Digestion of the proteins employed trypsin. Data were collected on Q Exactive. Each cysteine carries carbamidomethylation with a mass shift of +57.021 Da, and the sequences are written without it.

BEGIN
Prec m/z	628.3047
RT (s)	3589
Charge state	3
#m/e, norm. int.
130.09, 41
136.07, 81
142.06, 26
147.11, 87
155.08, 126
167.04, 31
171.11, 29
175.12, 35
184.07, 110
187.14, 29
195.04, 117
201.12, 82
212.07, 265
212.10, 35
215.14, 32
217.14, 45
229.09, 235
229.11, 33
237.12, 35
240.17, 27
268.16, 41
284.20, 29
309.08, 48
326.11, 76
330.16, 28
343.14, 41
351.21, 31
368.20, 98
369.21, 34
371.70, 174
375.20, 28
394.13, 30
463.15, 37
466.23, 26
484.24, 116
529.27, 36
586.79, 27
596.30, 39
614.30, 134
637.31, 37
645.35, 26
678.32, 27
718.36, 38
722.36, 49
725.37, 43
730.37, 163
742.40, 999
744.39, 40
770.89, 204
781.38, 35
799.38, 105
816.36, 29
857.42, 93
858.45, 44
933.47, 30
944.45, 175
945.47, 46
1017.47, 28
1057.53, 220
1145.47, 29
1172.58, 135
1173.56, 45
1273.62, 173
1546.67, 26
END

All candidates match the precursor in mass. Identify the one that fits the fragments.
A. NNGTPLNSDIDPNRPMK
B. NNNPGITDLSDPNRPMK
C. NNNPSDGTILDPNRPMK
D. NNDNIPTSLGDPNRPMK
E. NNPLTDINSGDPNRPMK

Option B. b and y ion matches: 9 for A, 17 for B, 10 for C, 7 for D and 7 for E.

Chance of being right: 99%
Ion assignments:
m/z 147.11: y1
m/z 375.20: y3
m/z 645.35: y5
m/z 742.40: y6
m/z 371.70: y6 2+
m/z 857.42: y7
m/z 944.45: y8
m/z 1057.53: y9
m/z 529.27: y9 2+
m/z 1172.58: y10
m/z 586.79: y10 2+
m/z 1273.62: y11
m/z 637.31: y11 2+
m/z 722.36: y13 2+
m/z 770.89: y14 2+
m/z 229.09: b2
m/z 343.14: b3
m/z 130.09: y1-NH3
m/z 725.37: y6-NH3
m/z 212.07: b2-NH3
m/z 326.11: b3-NH3
m/z 155.08: internal-PG
m/z 171.11: internal-GI
m/z 187.14: internal-IT-CO
m/z 201.12: internal-LS
m/z 212.10: internal-NP
m/z 215.14: internal-IT
m/z 268.16: internal-PGI
m/z 330.16: internal-ITD
m/z 368.20: internal-PNR
m/z 369.21: internal-PGIT
m/z 484.24: internal-PGITD
m/z 596.30: internal-PNRPM